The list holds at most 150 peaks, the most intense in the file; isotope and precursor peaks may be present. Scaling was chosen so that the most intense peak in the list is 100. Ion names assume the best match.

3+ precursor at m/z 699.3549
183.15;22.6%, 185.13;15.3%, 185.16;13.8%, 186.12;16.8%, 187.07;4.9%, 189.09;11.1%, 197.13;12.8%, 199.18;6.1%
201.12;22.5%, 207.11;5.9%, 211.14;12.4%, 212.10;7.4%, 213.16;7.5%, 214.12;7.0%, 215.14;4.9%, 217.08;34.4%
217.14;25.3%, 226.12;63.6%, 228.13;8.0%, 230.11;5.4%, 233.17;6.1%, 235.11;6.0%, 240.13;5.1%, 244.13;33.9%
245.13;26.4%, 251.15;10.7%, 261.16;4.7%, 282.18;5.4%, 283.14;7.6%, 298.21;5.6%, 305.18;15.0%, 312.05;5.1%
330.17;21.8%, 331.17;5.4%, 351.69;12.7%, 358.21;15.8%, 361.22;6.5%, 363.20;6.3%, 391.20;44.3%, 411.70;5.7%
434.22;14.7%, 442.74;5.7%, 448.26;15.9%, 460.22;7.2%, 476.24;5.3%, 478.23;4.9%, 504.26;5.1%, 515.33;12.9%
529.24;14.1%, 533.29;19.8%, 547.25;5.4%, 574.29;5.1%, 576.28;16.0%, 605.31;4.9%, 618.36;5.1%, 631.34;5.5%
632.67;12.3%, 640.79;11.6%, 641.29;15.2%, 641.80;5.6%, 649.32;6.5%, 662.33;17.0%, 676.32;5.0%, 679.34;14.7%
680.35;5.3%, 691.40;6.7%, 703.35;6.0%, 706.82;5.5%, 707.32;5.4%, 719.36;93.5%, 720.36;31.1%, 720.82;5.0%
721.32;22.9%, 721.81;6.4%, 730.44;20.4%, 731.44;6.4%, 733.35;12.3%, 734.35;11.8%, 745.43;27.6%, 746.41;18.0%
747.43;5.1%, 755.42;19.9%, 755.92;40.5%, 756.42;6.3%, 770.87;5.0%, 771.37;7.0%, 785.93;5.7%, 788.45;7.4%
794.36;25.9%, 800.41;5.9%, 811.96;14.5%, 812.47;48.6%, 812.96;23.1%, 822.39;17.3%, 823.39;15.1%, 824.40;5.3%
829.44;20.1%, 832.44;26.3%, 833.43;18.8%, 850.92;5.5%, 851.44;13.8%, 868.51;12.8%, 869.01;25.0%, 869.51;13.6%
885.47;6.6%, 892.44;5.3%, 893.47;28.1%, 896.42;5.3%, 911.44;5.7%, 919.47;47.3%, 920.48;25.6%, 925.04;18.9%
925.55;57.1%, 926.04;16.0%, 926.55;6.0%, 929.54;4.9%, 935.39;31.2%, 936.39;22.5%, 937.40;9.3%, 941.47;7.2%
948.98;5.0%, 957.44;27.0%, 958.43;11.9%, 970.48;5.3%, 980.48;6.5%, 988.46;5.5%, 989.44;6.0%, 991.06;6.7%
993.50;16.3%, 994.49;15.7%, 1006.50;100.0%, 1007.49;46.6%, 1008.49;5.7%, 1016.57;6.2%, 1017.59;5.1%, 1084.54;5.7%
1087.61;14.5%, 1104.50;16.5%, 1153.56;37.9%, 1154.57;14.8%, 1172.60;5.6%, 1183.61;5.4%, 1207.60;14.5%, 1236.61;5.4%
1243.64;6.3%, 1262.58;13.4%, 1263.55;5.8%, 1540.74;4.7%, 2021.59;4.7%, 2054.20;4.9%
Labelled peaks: y3 +SAK 305.18, y4 +E 434.22, y5 +V 533.29, y6 +E 662.33, y7 +G 719.36, y8 +I 832.44, y9 +S 919.47, y10 +S 1006.50, y11 +F 1153.56, b2 +TQ 230.11, y2-17 201.12, b2-18 212.10, y7 M+1 720.36, y9 M+1 920.48, y11 M+1 1154.57
First choice: TQDELRSLFSSIGEVESAK (confidence 99%)
Modified residues: none | Calculated mass: 2095.0433 Da | Mass error: -0.2 ppm | Share of listed intensity explained: 22%

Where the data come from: This one is from Homo sapiens. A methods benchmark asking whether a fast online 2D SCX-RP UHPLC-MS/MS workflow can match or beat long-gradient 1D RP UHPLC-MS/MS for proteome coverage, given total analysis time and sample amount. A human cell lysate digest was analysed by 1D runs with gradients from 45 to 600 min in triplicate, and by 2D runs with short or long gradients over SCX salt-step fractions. Sample conditions: material: cell lysate tryptic digest; method: 1D RP UHPLC-MS/MS, 600 min gradient. Precursors were fragmented using HCD.